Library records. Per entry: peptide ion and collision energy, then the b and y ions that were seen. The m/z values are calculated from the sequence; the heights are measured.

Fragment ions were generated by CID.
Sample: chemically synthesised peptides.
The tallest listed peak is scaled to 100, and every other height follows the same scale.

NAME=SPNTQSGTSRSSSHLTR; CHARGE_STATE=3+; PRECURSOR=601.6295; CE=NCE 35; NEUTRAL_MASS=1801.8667
|m/z|intensidade|atribuição|
|:-:|:-:|:-:|
|175.119|2|y1|
|185.092|4|b2|
|195.129|1|y3++|
|263.658|1|y4++|
|276.167|12|y2|
|299.135|4|b3|
|350.690|1|y6++|
|389.251|3|y3|
|394.206|1|y7++|
|400.183|7|b4|
|472.257|6|y8++|
|508.741|12|b10++|
|515.773|13|y9++|
|526.310|5|y4|
|528.241|18|b5|
|552.257|5|b11++|
|594.808|25|y11++|
|595.773|72|b12++|
|613.342|4|y5|
|615.273|4|b6|
|638.324|90|y12++|
|639.289|13|b13++|
|700.374|4|y6|
|702.353|78|y13++|
|707.819|4|b14++|
|752.877|97|y14++|
|764.361|3|b15++|
|773.342|2|b8|
|787.406|7|y7|
|809.898|100|y15++|
|814.885|3|b16++|
|858.425|4|y16++|
|943.507|1|y8|
|1190.540|2|b12|
|1277.572|1|b13|

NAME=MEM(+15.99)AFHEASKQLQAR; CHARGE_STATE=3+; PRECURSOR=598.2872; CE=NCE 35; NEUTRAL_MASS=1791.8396
|m/z|intensidade|atribuição|
|:-:|:-:|:-:|
|175.119|1|y1|
|244.153|2|y4++|
|246.156|2|y2|
|261.090|9|b2|
|308.182|1|y5++|
|372.230|3|y6++|
|374.215|6|y3|
|382.149|1|b6++|
|408.126|4|b3|
|415.746|3|y7++|
|446.670|1|b7++|
|451.264|9|y8++|
|479.163|3|b4|
|482.189|2|b8++|
|487.299|14|y4|
|515.786|6|y9++|
|525.705|2|b9++|
|584.315|15|y10++|
|589.752|11|b10++|
|615.357|21|y5|
|626.231|2|b5|
|657.849|18|y11++|
|693.368|47|y12++|
|710.323|4|b12++|
|743.452|3|y6|
|763.290|3|b6|
|766.886|100|y13++|
|774.353|2|b13++|
|809.871|1|b14++|
|830.484|4|y7|
|831.407|42|y14++|
|892.333|4|b7|
|901.521|4|y8|
|963.370|3|b8|
|1030.564|2|y9|
|1050.402|4|b9|
|1167.623|1|y10|
|1178.497|3|b10|
|1385.728|1|y12|

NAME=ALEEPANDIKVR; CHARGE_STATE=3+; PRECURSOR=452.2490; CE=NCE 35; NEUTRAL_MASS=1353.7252
|m/z|intensidade|atribuição|
|:-:|:-:|:-:|
|175.119|1|y1|
|185.128|9|b2|
|258.187|1|y4++|
|274.187|1|y2|
|314.171|3|b3|
|315.700|1|y5++|
|372.722|1|y6++|
|402.282|1|y3|
|408.240|1|y7++|
|443.214|5|b4|
|456.767|1|y8++|
|515.366|1|y4|
|521.288|15|y9++|
|541.280|1|b10++|
|585.809|100|y10++|
|590.814|1|b11++|
|611.304|1|b6|
|630.393|1|y5|
|642.351|1|y11++|
|725.346|1|b7|
|744.436|1|y6|
|815.473|1|y7|
|840.373|1|b8|
|912.526|1|y8|
|1081.552|1|b10|

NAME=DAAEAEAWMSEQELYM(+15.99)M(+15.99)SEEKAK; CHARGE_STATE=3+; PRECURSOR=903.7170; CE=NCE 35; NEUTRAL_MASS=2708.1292
|m/z|intensidade|atribuição|
|:-:|:-:|:-:|
|258.108|1|b3|
|346.185|2|y6++|
|346.245|2|y3|
|387.151|7|b4|
|458.188|6|b5|
|475.287|2|y4|
|493.220|2|y8++|
|587.231|8|b6|
|604.330|2|y5|
|631.294|6|y10++|
|658.268|21|b7|
|691.362|3|y6|
|695.815|8|y11++|
|824.366|19|y13++|
|838.398|12|y7|
|844.347|22|b8|
|867.882|51|y14++|
|933.402|51|y15++|
|975.388|13|b9|
|985.433|5|y8|
|1026.442|92|y16++|
|1061.960|75|y17++|
|1062.420|75|b10|
|1126.481|67|y18++|
|1148.496|5|y9|
|1162.000|100|y19++|
|1191.462|6|b11|
|1226.521|42|y20++|
|1246.500|2|b21++|
|1261.580|10|y10|
|1262.040|10|y21++|
|1282.019|15|b22++|
|1297.558|2|y22++|
|1319.521|2|b12|
|1390.623|2|y11|
|1448.563|1|b13|
|1518.682|1|y12|
|1561.647|1|b14|

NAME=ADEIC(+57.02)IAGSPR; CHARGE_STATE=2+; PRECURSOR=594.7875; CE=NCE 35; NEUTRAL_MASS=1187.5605
|m/z|intensidade|atribuição|
|:-:|:-:|:-:|
|175.119|3|y1|
|187.071|6|b2|
|244.135|5|y5++|
|272.172|49|y2|
|316.114|18|b3|
|359.204|51|y3|
|380.692|1|y7++|
|416.225|100|y4|
|429.198|25|b4|
|437.234|4|y8++|
|487.262|72|y5|
|501.755|15|y9++|
|559.269|3|y10++|
|589.229|2|b5|
|600.346|13|y6|
|702.313|41|b6|
|760.377|83|y7|
|773.350|67|b7|
|830.371|40|b8|
|873.461|20|y8|
|917.403|41|b9|
|1002.504|2|y9|
|1014.456|1|b10|
|1117.531|1|y10|

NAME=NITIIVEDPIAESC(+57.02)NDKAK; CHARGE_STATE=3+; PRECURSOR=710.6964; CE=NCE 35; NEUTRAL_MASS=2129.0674
|m/z|intensidade|atribuição|
|:-:|:-:|:-:|
|228.134|8|b2|
|231.140|1|y4++|
|329.182|4|b3|
|346.245|1|y3|
|368.176|1|y6++|
|411.692|1|y7++|
|442.266|4|b4|
|461.272|1|y4|
|476.214|1|y8++|
|511.732|1|y9++|
|555.350|7|b5|
|568.274|1|y10++|
|575.315|1|y5|
|616.801|4|y11++|
|654.419|5|b6|
|674.314|10|y12++|
|735.345|1|y6|
|738.835|20|y13++|
|783.461|1|b7|
|788.370|40|y14++|
|822.377|1|y7|
|844.912|100|y15++|
|898.488|1|b8|
|901.454|46|y16++|
|1008.520|1|y18++|
|1022.457|1|y9|
|1108.625|1|b10|
|1179.662|1|b11|
|1232.594|1|y11|
|1308.705|1|b12|
|1575.732|1|y14|

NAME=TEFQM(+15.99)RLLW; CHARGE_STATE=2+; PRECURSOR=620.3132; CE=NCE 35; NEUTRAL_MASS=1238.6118
|m/z|intensidade|atribuição|
|:-:|:-:|:-:|
|205.097|24|y1|
|231.098|8|b2|
|294.187|1|y4++|
|318.181|22|y2|
|378.166|5|b3|
|405.184|2|b6++|
|431.265|2|y3|
|461.726|19|b7++|
|505.268|35|y7++|
|518.268|100|b8++|
|587.366|11|y4|
|653.260|3|b5|
|734.402|9|y5|
|809.361|4|b6|
|862.460|13|y6|
|922.445|35|b7|
|1009.529|13|y7|
|1035.529|75|b8|
|1138.571|1|y8|